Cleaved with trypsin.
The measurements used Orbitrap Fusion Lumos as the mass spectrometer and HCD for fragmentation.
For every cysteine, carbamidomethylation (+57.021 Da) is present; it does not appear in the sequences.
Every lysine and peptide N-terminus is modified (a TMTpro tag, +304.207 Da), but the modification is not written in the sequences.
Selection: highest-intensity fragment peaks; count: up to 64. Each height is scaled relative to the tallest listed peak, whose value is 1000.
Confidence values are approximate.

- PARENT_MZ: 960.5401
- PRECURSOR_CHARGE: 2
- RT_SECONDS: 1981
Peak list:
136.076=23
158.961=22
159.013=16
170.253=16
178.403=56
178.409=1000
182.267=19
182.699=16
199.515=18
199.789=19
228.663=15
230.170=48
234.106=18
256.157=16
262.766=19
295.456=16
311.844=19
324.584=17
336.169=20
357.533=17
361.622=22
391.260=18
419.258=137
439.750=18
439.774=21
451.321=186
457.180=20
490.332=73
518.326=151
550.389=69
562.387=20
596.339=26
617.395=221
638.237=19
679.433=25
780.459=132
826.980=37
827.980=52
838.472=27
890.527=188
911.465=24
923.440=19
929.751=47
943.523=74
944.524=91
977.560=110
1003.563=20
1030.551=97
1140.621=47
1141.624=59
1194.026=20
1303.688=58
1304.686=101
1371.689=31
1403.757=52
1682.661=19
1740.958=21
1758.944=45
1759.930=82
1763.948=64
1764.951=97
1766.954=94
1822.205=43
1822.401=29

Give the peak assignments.
451.321 = y(1) +K; 550.389 = y(2) +V; 679.433 = y(3) +E; 890.527 = y(5) +PN; 977.560 = y(6) +S; 1140.621 = y(7) +Y; 1303.688 = y(8) +Y; 419.258 = b(1) +N; 518.326 = b(2) +V; 617.395 = b(3) +V; 780.459 = b(4) +Y; 943.523 = b(5) +Y; 1030.551 = b(6) +S; 391.260 = a(1); 490.332 = a(2); 136.076 = immonium Y; 1141.624 = y(7) 13C

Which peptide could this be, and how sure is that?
{"NVVYYSPNEVK": "almost certain"}

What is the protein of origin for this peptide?
Serum paraoxonase/arylesterase 2 (PON2, Q15165), residues 203 to 213.

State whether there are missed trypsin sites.
There are none.